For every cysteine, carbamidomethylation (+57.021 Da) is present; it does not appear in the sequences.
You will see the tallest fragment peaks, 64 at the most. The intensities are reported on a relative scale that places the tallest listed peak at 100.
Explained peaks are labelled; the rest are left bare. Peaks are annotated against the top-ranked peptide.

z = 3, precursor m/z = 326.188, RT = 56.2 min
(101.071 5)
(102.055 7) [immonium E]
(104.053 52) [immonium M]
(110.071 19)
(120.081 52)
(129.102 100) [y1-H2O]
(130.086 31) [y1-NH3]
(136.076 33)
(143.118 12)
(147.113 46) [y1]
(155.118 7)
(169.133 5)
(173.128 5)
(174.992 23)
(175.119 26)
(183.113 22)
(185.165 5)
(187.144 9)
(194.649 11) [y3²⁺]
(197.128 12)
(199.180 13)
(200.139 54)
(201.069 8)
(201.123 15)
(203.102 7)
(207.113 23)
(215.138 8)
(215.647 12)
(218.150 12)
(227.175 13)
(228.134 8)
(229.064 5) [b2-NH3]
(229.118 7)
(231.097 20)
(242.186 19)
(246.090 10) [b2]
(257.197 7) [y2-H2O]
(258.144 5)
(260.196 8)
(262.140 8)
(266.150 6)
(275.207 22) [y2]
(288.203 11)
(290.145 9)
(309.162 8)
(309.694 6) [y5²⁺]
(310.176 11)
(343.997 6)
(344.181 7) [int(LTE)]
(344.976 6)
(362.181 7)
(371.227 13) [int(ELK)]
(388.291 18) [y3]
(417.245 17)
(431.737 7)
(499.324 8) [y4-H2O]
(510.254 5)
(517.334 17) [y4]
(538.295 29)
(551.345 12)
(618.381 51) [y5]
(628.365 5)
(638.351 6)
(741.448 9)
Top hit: MNLTELKK
Match probability: 0.99
Mods: none | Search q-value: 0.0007 | Measured neutral mass: 975.542 Da | Order not fixed by the main ion series: M1-N2

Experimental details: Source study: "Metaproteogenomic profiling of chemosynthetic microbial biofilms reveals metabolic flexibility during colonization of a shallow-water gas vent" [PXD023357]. Conditions of this sample: organism: microbial mat metagenome (Epsilon- and Gammaproteobacteria); material: filamentous microbial biofilm; setting: shallow-water marine gas vent, about 3 m depth; extract: total protein, Laemmli buffer and urea, in-gel trypsin digest; method: label-free nanoLC-MS/MS, C18, Q Exactive HF, data-dependent acquisition. Digest: trypsin.